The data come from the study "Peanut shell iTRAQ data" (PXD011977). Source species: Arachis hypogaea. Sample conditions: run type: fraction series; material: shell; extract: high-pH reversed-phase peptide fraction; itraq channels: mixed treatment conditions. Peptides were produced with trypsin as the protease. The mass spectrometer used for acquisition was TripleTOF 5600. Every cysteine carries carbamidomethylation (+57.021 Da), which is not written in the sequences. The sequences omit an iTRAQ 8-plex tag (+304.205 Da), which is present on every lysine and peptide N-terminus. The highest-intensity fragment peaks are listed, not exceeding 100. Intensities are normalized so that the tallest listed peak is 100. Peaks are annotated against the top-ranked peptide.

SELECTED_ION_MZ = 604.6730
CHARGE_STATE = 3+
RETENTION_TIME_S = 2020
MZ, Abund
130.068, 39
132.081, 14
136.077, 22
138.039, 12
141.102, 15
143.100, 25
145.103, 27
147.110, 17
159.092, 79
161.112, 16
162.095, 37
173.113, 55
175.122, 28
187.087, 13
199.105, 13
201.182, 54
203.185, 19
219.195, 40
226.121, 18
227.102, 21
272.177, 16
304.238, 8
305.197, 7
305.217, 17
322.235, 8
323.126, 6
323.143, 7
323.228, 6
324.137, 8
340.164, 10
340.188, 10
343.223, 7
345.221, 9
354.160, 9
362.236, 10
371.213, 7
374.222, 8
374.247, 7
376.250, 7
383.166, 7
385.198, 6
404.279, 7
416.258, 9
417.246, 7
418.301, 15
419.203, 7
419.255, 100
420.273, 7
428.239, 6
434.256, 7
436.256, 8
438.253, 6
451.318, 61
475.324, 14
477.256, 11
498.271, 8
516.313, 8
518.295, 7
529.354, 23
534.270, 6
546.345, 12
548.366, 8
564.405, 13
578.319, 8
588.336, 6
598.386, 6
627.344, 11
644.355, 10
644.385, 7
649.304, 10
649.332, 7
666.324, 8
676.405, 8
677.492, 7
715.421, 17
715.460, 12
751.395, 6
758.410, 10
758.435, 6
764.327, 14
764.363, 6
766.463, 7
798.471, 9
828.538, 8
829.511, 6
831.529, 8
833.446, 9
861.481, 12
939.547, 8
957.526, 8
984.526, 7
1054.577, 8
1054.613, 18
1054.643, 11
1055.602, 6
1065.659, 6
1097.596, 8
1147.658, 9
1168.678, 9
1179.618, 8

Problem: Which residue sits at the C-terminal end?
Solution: Residue: arginine (R).

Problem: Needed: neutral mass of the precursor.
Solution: Using (m/z − 1.00728) × 3, the mass is 1810.997 Da.

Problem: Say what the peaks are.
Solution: immonium W 159.092 | y3++ 173.113 | y1 175.122 | int PQN 340.164 | int PEL 340.188 | y3 345.221 | y4 416.258 | b1 419.255 | b2 516.313 | y5 529.354 | b3-NH3 627.344 | b3 644.355 | y6 715.421 | b4 758.410 | y8-H2O 939.547 | y9 1054.613 | b7 1097.596

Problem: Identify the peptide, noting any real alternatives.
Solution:
- NPQNPELWLAAVR (99%)

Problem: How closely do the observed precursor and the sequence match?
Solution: m/z (calc) = 604.6738; error = -1.4 ppm.

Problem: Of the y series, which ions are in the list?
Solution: y1, y3, y4, y5, y6 and y9.

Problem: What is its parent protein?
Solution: Ubiquitin-like domain-containing protein (Ahy_A03g011105, A0A445DPL4), residues 861 to 873 (other genes whose proteins hold it: 1).